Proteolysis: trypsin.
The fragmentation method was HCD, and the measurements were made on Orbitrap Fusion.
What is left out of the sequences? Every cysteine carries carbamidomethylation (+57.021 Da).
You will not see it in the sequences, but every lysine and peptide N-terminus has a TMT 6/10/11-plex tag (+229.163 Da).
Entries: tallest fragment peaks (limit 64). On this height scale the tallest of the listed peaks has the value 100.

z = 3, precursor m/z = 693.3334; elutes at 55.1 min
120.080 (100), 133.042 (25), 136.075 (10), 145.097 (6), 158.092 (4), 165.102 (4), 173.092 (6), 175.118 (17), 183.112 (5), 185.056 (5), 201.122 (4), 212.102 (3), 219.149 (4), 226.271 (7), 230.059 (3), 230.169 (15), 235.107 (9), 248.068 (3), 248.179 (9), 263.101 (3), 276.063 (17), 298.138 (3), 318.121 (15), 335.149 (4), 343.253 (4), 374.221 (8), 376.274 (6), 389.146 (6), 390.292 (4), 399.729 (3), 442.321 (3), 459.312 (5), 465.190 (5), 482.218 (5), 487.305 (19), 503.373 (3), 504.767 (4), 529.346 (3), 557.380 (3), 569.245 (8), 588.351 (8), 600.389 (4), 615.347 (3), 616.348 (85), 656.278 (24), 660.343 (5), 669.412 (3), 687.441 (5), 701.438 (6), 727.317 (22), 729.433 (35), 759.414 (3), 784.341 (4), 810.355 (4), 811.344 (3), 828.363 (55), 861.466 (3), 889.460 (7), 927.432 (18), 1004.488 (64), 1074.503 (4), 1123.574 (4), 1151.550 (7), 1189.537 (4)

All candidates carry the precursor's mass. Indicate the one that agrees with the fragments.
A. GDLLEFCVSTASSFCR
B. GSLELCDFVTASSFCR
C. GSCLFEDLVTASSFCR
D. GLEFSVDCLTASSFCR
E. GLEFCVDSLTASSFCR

Answer: B
Matched b and y fragment ions: 7 for A, 17 for B, 10 for C, 7 for D and 7 for E.

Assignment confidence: confident
Fragment matches: 120.080 [imm. F]; 616.348 [b4]; 1004.488 [b7]; 828.363 [y7]; 729.433 [b5]; 133.042 [imm. C(cam)]; 656.278 [y5]; 727.317 [y6]; 487.305 [b3]; 927.432 [y8]; 276.063 [int. CD]; 175.118 [y1]; 230.169 [cleaved tag]; 318.121 [y2-NH3]; 235.107 [int. SF]; 569.245 [y4]; 588.351 [a4]; 374.221 [b2]; 1151.550 [b8]; 889.460 [b6]; 145.097 [int. TA-CO]; 701.438 [a5]; 389.146 [int. LCD]; 173.092 [int. TA]; 183.112 [int. SL-H2O]; 459.312 [a3]; 482.218 [y3]; 465.190 [y3-NH3]; 158.092 [y1-NH3]; 1074.503 [y9]; 335.149 [y2]; 201.122 [int. SL]; 1189.537 [y10]; 810.355 [y7-H2O]; 263.101 [int. DF]; 811.344 [y7-NH3]; 861.466 [a6]; 248.068 [int. CD-CO]